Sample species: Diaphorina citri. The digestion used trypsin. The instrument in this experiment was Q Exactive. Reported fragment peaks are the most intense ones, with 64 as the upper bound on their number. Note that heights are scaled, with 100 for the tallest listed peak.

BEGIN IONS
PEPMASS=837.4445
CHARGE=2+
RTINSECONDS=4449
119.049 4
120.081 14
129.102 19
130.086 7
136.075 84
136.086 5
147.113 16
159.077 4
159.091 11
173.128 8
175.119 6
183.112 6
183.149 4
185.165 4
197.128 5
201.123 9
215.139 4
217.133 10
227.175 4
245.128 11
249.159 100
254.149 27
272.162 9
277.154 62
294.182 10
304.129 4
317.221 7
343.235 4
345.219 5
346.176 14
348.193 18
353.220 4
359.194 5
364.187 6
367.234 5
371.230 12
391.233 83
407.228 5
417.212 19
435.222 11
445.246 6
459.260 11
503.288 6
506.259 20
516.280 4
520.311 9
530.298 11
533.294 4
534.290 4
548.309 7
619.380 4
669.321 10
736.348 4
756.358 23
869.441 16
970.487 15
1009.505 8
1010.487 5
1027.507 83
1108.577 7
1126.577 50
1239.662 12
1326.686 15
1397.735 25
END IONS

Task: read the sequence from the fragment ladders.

Since the precursor at m/z 837.4445 has charge 2+, its neutral mass is 1672.874 Da.

y ions, from the C-terminus, starting at water plus a proton (19.018):
y1 147.113: +128.095 = K
y2 294.182: +147.069 = F
y3 391.233: +97.051 = P
y4 506.259: +115.026 = D
y5 669.321: +163.062 = Y
y6 756.358: +87.037 = S
y7 869.441: +113.083 = L/I
y8 970.487: +101.046 = T
y9 1027.507: +57.020 = G
y10 1126.577: +99.070 = V
y11 1239.662: +113.085 = L/I
y12 1326.686: +87.024 = S
y13 1397.735: +71.049 = A
Beyond the last y ion, up to the whole peptide (MH+): 276.15 = maybe L/I + Y; order not shown

b series read N-terminus first; origin at a proton (1.007):
b2 277.154: +276.147 = maybe L/I + Y; order not shown
b3 348.193: +71.039 = A
b4 435.222: +87.029 = S
b5 548.309: +113.087 = L/I

Together the steps give <276.147>ASLVGTLSYDPFK, with each open stretch written as its mass. Read L as L or I.

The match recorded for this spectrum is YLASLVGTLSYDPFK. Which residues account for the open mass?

YL accounts for the 276.147 gap (calc. 276.147).
Peptide mass: 1672.871 Da (calculated).

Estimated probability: 99%
Assigned peaks:
  120.08 imm F
  129.10 y1-H2O
  130.09 y1-NH3
  136.08 imm Y
  147.11 y1
  159.08 int AS
  173.13 int SL-CO
  183.11 int SL-H2O
  197.13 int TL-H2O
  201.12 int SL
  215.14 int TL
  217.13 int PF-CO
  245.13 int PF
  249.16 a2
  254.15 int LAS-H2O
  272.16 int LAS
  277.15 b2
  294.18 y2
  346.18 int LSY-H2O
  348.19 b3
  359.19 int GTLS
  364.19 int LSY
  371.23 int ASLV
  391.23 y3
  407.23 a4
  417.21 b4-H2O
  435.22 b4
  506.26 y4
  520.31 a5
  530.30 b5-H2O
  548.31 b5
  669.32 y5
  756.36 y6
  869.44 y7
  970.49 y8
  1009.51 y9-H2O
  1010.49 y9-NH3
  1027.51 y9
  1108.58 y10-H2O
  1126.58 y10
  1239.66 y11
  1326.69 y12
  1397.74 y13